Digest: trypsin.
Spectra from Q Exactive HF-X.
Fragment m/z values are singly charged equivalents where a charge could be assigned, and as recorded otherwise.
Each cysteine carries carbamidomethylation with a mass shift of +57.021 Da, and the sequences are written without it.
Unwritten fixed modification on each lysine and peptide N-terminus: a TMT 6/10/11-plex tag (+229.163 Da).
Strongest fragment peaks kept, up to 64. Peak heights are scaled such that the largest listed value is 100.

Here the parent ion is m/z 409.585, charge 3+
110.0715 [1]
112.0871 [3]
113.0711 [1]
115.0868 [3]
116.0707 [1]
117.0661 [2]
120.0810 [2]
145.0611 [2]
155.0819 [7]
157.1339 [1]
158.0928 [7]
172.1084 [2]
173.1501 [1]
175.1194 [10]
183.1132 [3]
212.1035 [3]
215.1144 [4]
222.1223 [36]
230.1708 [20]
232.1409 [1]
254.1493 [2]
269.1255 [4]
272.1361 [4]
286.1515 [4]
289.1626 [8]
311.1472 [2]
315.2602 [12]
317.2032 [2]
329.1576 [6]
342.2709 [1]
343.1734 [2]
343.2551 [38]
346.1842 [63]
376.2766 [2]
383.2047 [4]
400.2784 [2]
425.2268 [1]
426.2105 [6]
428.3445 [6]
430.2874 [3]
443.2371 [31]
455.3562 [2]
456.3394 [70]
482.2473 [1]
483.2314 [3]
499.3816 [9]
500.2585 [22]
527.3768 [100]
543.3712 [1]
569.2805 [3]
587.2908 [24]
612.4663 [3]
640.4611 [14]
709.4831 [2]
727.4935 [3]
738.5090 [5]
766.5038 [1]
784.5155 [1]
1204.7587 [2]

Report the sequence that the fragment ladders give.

The precursor's neutral mass is 1225.733 Da, given m/z 409.585 and charge 3+.

For the y series, read from the C-terminus and start from water plus a proton (19.018):
y1 175.1194: +156.1016 = R
y2 232.1409: +57.0215 = G
y3 289.1626: +57.0217 = G
y4 346.1842: +57.0216 = G
y5 443.2371: +97.0529 = P
y6 500.2585: +57.0214 = G
y7 587.2908: +87.0323 = S
End of the y ladder to MH+: 639.45 = a gap that this step does not resolve

We read the b series from the N-terminus, starting from a proton (1.007):
b1 343.2551: +342.2478 = L/I with the terminal +229.16
b2 456.3394: +113.0843 = L/I
b3 527.3768: +71.0374 = A
b4 640.4611: +113.0843 = L/I
b5 727.4935: +87.0324 = S
b6 784.5155: +57.0220 = G

Peptide: LLALSGPGGGR | calculated mass: 1225.735 Da. The steps do not tell L from I, so the letters chosen there are not shown by the ladders.

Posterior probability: 99%
Labelled peaks: 175.1194 y1, 232.1409 y2, 289.1626 y3, 346.1842 y4, 443.2371 y5, 222.1223 y5 2+, 500.2585 y6, 587.2908 y7, 343.2551 b1, 456.3394 b2, 527.3768 b3, 640.4611 b4, 727.4935 b5, 784.5155 b6, 158.0928 y1-NH3, 215.1144 y2-NH3, 272.1361 y3-NH3, 329.1576 y4-NH3, 426.2105 y5-NH3, 483.2314 y6-NH3, 569.2805 y7-H2O, 709.4831 b5-H2O, 766.5038 b6-H2O, 315.2602 a1, 428.3445 a2, 499.3816 a3, 612.4663 a4, 117.0661 internal-SG-CO, 145.0611 internal-SG, 155.0819 internal-GP, 212.1035 internal-GPG, 269.1255 internal-GPGG, 112.0871 immonium R-NH3, 230.1708 tag ion